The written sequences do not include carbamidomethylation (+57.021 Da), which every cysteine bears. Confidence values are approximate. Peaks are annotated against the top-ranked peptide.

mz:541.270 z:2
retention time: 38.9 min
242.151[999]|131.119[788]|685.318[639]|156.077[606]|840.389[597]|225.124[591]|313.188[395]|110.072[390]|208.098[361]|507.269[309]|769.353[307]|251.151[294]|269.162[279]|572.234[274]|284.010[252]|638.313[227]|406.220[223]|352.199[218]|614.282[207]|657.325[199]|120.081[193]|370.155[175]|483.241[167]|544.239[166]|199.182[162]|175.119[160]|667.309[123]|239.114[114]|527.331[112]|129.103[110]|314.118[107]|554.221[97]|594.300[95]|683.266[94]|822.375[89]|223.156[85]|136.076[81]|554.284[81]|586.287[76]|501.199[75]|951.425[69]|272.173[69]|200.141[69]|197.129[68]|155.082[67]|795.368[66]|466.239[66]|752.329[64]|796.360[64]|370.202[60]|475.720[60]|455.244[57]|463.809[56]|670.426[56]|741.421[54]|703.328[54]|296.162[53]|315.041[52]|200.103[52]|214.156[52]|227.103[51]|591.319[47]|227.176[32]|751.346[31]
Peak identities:
y1 +H 156.08
y2 +L 269.16
y3 +H 406.22
y4 +T 507.27
y5 +M 638.31
y6 +M 769.35
y7 +A 840.39
b2 +LQ 242.15
b3 +A 313.19
y2-H2O 251.15
y6-H2O 751.35
y7-H2O 822.38
y8-NH3 951.43
y8-H2O²⁺ 475.72
b2-NH3 225.12
b3-NH3 296.16
b7-H2O 795.37
a2 214.16
internal QA 200.10
internal TH 239.11
internal THL 352.20
internal MTH 370.16
internal MTHL 483.24
internal MMTH 501.20
imm H 110.07
Best hit: LQAMMTHLH 99%
Modified residues: none | Chemical formula: C46H76N14O12S2 | Monoisotopic mass: 1080.5209 Da | Bond coverage: 7 of 8 | Measured neutral mass: 1080.525 Da | Order not shown by the fragments: L1-Q2

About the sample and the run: Origin (species): Homo sapiens. The fragmentation method was HCD.